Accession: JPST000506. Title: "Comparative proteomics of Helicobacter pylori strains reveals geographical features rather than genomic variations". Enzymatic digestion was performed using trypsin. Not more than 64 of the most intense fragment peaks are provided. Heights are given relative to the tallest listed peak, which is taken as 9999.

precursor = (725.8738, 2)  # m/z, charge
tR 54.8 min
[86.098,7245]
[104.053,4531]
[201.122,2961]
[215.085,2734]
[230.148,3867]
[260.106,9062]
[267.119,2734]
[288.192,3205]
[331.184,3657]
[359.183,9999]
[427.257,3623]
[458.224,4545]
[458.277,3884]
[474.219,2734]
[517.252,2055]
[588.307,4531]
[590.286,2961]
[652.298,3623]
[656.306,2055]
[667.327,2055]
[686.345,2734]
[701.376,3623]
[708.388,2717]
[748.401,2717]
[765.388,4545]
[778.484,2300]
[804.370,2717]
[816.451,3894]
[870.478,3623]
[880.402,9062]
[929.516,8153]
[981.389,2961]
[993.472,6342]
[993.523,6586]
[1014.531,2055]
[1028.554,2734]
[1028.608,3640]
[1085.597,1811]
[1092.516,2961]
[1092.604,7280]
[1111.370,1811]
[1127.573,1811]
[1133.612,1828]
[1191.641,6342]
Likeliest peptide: GAMVVIDIAESAM(+15.99)K
Probability correct: 90%
Modified residues: oxidation on M13; Molecular formula: C61H107N15O21S2; Precursor error: +8.5 ppm
Fragment matches: imm(L/I) (86.098); imm(M) (104.053); b3 (260.106); int VVID (427.257); y6 (652.298); b7 (686.345); y7 (765.388); b9 (870.478); y8 (880.402); y11 (1191.641)